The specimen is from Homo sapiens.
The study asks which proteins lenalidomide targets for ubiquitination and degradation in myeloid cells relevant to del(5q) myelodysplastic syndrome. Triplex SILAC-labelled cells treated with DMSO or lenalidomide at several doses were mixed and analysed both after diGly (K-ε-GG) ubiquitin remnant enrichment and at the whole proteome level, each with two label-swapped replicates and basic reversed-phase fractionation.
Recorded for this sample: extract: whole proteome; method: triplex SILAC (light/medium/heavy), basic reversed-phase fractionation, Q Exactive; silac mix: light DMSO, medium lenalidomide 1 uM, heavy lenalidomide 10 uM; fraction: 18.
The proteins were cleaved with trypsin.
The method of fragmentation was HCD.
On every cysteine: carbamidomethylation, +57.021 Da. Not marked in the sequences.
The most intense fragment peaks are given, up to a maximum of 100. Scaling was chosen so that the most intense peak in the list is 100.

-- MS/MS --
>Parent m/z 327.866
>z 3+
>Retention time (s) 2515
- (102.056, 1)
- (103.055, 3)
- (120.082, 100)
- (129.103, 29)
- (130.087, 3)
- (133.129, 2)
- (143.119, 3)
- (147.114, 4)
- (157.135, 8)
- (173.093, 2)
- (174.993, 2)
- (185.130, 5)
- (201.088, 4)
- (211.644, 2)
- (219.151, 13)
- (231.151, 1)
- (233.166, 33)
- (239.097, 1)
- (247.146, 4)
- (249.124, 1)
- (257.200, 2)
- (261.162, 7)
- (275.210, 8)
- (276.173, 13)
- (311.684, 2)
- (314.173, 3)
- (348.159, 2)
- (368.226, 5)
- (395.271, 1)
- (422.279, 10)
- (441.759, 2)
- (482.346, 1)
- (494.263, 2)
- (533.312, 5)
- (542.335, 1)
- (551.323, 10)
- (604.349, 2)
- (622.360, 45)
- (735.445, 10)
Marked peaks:
y1 +K: 147.114
y2 +K: 275.210
y3 +F: 422.279
y3(2+): 211.644
y4 +E: 551.323
y5 +A: 622.360
y5(2+): 311.684
y6 +L: 735.445
y6(2+): 368.226
y7(2+) +F: 441.759
b2 +VF: 247.146
y1-H2O: 129.103
y1-NH3: 130.087
y2-H2O: 257.200
y4-H2O: 533.312
y5-H2O: 604.349
a2: 219.151
internal LA-CO: 157.135
internal AE-CO: 173.093
internal LA: 185.130
internal AE: 201.088
internal FL-CO: 233.166
internal FL: 261.162
internal FK: 276.173
internal LAE: 314.173
internal AEF: 348.159
E immonium: 102.056
F immonium: 120.082
Best candidate: VFLAEFKK, 99%
PTMs: none
Monoisotopic mass: 980.5695 Da
Intensity explained: 95%
Protein: Protein kinase C theta type (PRKCQ, Q04759)